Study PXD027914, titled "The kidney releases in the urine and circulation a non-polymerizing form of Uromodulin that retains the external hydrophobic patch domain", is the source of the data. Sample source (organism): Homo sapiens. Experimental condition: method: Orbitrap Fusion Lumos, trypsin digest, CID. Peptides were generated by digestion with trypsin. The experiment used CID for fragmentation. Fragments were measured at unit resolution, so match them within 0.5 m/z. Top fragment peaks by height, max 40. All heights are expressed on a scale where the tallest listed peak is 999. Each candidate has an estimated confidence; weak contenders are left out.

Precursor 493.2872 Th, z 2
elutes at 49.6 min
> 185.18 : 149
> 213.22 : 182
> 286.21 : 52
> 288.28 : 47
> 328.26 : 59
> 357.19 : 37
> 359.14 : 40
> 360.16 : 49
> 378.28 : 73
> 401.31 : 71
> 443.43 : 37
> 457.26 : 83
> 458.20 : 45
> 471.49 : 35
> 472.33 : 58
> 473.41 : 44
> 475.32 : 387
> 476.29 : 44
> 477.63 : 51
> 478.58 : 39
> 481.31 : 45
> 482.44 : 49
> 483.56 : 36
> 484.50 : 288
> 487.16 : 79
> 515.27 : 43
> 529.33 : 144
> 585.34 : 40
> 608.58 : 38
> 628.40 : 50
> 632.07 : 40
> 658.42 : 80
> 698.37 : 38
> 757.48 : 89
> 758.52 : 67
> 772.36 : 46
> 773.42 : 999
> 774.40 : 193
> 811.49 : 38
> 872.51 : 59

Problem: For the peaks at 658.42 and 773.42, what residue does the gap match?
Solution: The separation is 115.00, consistent with aspartate (D) at residue mass 115.03.

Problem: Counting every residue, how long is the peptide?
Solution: Residue count: 9.

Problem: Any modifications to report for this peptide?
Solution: Negative.

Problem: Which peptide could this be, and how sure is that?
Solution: IVDEGALLR [99%]

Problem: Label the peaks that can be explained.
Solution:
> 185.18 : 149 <a(2)>
> 213.22 : 182 <b(2)>
> 286.21 : 52 <?>
> 288.28 : 47 <y(2)>
> 328.26 : 59 <b(3)>
> 357.19 : 37 <?>
> 359.14 : 40 <?>
> 360.16 : 49 <?>
> 378.28 : 73 <?>
> 401.31 : 71 <y(3)>
> 443.43 : 37 <?>
> 457.26 : 83 <b(4)>
> 458.20 : 45 <?>
> 471.49 : 35 <?>
> 472.33 : 58 <y(4)>
> 473.41 : 44 <?>
> 475.32 : 387 <?>
> 476.29 : 44 <?>
> 477.63 : 51 <?>
> 478.58 : 39 <?>
> 481.31 : 45 <?>
> 482.44 : 49 <?>
> 483.56 : 36 <?>
> 484.50 : 288 <precursor-H2O++>
> 487.16 : 79 <?>
> 515.27 : 43 <?>
> 529.33 : 144 <y(5)>
> 585.34 : 40 <b(6)>
> 608.58 : 38 <?>
> 628.40 : 50 <?>
> 632.07 : 40 <?>
> 658.42 : 80 <y(6)>
> 698.37 : 38 <b(7)>
> 757.48 : 89 <?>
> 758.52 : 67 <?>
> 772.36 : 46 <?>
> 773.42 : 999 <y(7)>
> 774.40 : 193 <y(7) iso1>
> 811.49 : 38 <b(8)>
> 872.51 : 59 <y(8)>

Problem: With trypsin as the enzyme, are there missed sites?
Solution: No missed cleavages.

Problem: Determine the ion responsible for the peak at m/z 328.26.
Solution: The peak at m/z 328.26 is b(3): the first 3 residues (IVD), charge 1+.

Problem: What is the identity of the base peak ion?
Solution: Assignment for m/z 773.42: y(7), i.e. the last 7 residues (DEGALLR), charge 1+.